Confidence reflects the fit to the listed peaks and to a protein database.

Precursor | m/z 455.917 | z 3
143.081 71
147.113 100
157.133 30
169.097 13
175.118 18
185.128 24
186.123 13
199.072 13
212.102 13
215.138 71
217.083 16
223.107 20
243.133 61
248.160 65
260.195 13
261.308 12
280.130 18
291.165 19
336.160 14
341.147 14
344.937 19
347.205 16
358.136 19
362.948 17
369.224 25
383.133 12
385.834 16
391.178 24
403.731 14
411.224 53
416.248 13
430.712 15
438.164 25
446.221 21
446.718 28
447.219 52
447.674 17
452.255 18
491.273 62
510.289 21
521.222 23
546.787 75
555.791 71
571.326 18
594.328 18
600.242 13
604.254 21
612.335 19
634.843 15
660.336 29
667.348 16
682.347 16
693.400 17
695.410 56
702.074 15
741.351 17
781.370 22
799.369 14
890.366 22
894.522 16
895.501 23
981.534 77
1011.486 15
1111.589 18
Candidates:
1. AALESAQK(cam)VYTK (prob. 90%)
Mods: carbamidomethylation on K8
Calculated monoisotopic mass: 1364.7300 Da
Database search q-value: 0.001
Measured neutral mass: 1364.729 Da
Stretches of unproven order: S5-Q7
Marked peaks:
143.081 → b2
147.113 → y1
248.160 → y2
411.224 → y3
491.273 → y8^2
510.289 → y4
546.787 → y9-H2O^2
555.791 → y9^2
612.335 → y10^2
695.410 → y5
981.534 → y8

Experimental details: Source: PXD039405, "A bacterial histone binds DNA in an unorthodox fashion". The proteins were cleaved with trypsin. Fragmentation: HCD.